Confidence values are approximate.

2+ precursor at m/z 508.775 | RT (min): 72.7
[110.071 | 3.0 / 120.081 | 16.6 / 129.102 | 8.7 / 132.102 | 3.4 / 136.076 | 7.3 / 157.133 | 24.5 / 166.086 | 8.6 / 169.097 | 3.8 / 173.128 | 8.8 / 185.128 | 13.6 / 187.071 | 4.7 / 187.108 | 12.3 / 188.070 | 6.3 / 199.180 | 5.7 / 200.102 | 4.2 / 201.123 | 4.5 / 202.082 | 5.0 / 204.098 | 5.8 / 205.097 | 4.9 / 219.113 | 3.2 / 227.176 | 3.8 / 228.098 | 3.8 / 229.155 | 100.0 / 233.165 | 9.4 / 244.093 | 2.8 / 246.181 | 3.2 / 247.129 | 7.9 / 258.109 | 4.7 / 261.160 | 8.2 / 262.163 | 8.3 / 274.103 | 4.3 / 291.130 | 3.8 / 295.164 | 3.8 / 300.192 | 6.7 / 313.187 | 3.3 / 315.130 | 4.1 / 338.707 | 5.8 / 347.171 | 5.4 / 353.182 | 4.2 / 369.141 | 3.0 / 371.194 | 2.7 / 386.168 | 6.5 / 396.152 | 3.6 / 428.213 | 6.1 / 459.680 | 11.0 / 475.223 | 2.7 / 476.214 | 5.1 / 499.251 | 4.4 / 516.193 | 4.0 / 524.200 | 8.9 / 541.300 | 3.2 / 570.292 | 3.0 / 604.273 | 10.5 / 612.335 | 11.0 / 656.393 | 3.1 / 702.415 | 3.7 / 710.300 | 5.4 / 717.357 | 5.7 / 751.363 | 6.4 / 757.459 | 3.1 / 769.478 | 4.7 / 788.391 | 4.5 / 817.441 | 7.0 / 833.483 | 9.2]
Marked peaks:
- 132.102: y1 +L
- 229.155: y2 +P
- 300.192: y3 +A
- 219.113: b2 +FA
- 347.171: b3 +Q
- 476.214: b4 +E
- 604.273: b5 +Q
- 717.357: b6 +I
- 788.391: b7 +A
- 313.187: QIA internal
- 353.182: EQI-H2O internal
- 371.194: EQI internal
- 386.168: QEQ internal
- 499.251: QEQI internal
- 120.081: Imm-F
First choice: FAQEQIAPL, 0.99
PTMs: none
Formula: C47H73N11O14
Calculated mass: 1015.5338 Da
Neutral mass: 1015.535 Da
Stretches of unproven order: F1-A2

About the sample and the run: The sample analysed here came from Homo sapiens. Sample details: extract: HLA-I bound peptides (immunoprecipitation). The experiment did not involve protease digestion of the sample. Run on Orbitrap Fusion Lumos, fragmented with HCD.